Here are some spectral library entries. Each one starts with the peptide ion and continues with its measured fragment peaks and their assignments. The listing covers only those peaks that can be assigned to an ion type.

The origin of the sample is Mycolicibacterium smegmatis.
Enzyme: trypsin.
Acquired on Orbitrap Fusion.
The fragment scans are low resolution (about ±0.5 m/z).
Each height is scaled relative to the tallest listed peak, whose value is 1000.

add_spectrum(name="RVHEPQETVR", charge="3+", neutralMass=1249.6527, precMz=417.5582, m_z=np.array([157.13,158.12,175.10,197.26,228.21,239.12,256.18,261.61,274.18,310.21,365.28,375.25,393.27,394.30,411.80,504.38,522.27,523.24,632.34,633.34,729.45,730.33]), intensity=np.array([147,178,700,486,236,127,277,202,146,345,603,525,1000,269,125,551,428,177,491,124,395,183]), assignment=["y1-H2O","y1-NH3","y1","b3^2+","a2","b2-NH3","b2","b4^2+","y2","b5^2+","a3 or y6^2+","y3","b3","b3 M+1","p-H2O^3+","y4","b4","b4 M+1","y5","y5 M+1","y6","y6 M+1"])
Probability: 99%

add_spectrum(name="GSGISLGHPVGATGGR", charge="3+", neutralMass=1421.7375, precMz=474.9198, m_z=np.array([157.09,175.14,184.11,215.13,232.19,272.19,390.22,426.41,518.29,519.31,555.04,617.39,714.46,715.44]), intensity=np.array([69,107,175,68,82,84,100,89,299,64,300,115,1000,304]), assignment=["y1-H2O","y1","b3-H2O","y2-NH3","y2","y3-NH3","y4","y9^2+","y6","y6 M+1","y12^2+","y7","y8","y8 M+1"])
Probability: 99%

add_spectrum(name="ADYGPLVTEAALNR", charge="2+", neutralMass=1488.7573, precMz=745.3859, m_z=np.array([136.05,175.14,332.04,402.14,473.27,533.41,544.31,673.27,774.43,873.45,986.55,1083.63]), intensity=np.array([1000,138,118,100,162,107,239,202,821,287,112,163]), assignment=["imm(Y)","y1","b3-H2O","y3","y4","y10-H2O^2+","y5","y6","y7","y8","y9","y10"])
Probability: 99%